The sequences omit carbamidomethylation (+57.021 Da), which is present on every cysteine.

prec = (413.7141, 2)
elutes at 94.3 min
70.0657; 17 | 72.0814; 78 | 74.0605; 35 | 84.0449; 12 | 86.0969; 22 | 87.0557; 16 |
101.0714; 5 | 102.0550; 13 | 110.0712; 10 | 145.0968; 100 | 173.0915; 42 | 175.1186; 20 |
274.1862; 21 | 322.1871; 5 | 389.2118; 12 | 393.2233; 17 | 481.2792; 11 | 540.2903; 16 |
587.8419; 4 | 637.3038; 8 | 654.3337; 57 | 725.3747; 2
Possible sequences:
#1 TANFAFR, probability 99%
Mods: none; Chemical formula: C38H55N11O10; Theoretical neutral mass: 825.4133 Da; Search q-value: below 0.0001; Protein match: TIGR04255 family protein (PP_0018, Q88RW1); Position in protein: 259-265; Organism: Pseudomonas putida; Precursor neutral mass: 825.414 Da; Order taken from the database: none
Ions assigned:
74.0605: a1
87.0557: imm N
145.0968: a2
173.0915: b2
175.1186: y1
322.1871: y2
393.2233: y3
540.2903: y4
637.3038: y5-NH3
654.3337: y5
725.3747: y6

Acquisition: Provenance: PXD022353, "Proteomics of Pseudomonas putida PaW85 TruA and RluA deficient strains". In terms of species, the sample is from Pseudomonas putida KT2440. Sample details: strain: PaW85 (KT2440 isogenic); material: whole cells; genotype: wild type; medium: M9 glucose + casamino acids; time: mid-log phase. The proteins underwent trypsin digestion. These spectra were measured on LTQ Orbitrap XL.